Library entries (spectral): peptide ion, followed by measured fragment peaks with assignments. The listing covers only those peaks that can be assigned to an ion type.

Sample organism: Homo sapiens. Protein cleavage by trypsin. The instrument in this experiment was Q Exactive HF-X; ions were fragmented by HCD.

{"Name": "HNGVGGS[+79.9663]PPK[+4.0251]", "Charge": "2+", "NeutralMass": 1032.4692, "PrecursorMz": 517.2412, "mass": [230.180, 235.083, 248.191, 252.109, 345.244, 471.288, 505.216, 508.728, 528.309, 591.264, 627.378, 684.399, 782.379, 798.437], "y": [131, 140, 432, 232, 999, 84, 94, 71, 175, 144, 76, 600, 154, 358], "assignment": ["y2-H2O", "b2-NH3", "y2", "b2", "y3", "y5-H3PO4", "b6-NH3", "precursor-NH3(2+)", "y6-H3PO4", "b7-H3PO4", "y7-H3PO4", "y8-H3PO4", "y8", "y9-H3PO4"]}
Match probability: 0.99

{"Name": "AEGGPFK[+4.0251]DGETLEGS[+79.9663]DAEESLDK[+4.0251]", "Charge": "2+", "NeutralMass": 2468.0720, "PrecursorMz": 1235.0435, "mass": [266.166, 377.247, 379.248, 466.281, 559.244, 595.328, 691.373, 795.407, 806.397, 910.433, 992.467, 1028.991, 1036.478, 1086.018, 1093.501, 1134.997, 1165.521, 1186.063, 1206.605, 1226.037, 1335.644, 1379.655, 1565.726, 1576.732, 1663.701, 1680.747, 1778.707], "y": [78, 42, 41, 123, 47, 57, 72, 106, 161, 54, 47, 55, 116, 92, 33, 36, 69, 999, 48, 45, 90, 56, 105, 45, 70, 125, 33], "assignment": ["y2", "internal PFK[+4.0251]", "y3", "y4", "b6", "y5", "b7", "y7", "b8", "y8", "b10", "y19-H3PO4(2+)", "y10-H3PO4", "y21-H3PO4(2+)", "b11", "y21(2+)", "y11-H3PO4", "precursor-H3PO4(2+)", "b12", "precursor-H2O(2+)", "b13", "y13-H3PO4", "y15-H3PO4", "b16-H3PO4", "y15", "y16-H3PO4", "y16"]}
Match probability: 0.99